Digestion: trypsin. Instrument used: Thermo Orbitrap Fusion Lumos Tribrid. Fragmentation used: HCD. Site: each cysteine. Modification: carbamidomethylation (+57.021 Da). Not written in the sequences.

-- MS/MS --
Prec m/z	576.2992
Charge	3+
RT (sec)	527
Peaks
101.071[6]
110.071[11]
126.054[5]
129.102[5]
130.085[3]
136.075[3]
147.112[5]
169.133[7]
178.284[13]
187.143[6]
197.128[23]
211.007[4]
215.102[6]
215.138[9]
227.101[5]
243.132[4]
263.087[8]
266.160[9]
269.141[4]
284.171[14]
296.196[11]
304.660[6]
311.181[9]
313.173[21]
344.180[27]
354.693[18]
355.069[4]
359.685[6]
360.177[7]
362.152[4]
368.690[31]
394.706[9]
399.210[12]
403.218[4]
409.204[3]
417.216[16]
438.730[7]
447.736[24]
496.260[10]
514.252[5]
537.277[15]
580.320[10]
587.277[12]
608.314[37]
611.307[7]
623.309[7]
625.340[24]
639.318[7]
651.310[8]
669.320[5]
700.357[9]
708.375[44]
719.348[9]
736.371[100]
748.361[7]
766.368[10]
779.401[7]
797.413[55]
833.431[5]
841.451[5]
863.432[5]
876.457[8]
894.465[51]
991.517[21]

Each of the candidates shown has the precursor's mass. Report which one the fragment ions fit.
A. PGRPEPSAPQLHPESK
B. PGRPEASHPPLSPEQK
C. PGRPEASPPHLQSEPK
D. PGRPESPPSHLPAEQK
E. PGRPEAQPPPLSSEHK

Answer: E
The b and y ion matches total 4 for A, 6 for B, 6 for C, 4 for D and 19 for E.

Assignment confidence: very high
Matched peaks: y1 = 147.112; y2 = 284.171; y5 = 587.277; y6 = 700.357; y7 = 797.413; y7^2+ = 399.210; y8 = 894.465; y8^2+ = 447.736; y9 = 991.517; y9^2+ = 496.260; b3 = 311.181; b5 = 537.277; b5^2+ = 269.141; b6 = 608.314; b6^2+ = 304.660; b7 = 736.371; b7^2+ = 368.690; b8 = 833.431; b8^2+ = 417.216; y1-H2O = 129.102; y1-NH3 = 130.085; y2-H2O = 266.160; y7-H2O = 779.401; y8-H2O = 876.457; y8-H2O^2+ = 438.730; b7-NH3 = 719.348; b7-H2O^2+ = 359.685; b7-NH3^2+ = 360.177; a6 = 580.320; a7 = 708.375; PE internal = 227.101; PLSSE internal = 514.252; PLSSEH internal = 651.310; imm. Q = 101.071; imm. H = 110.071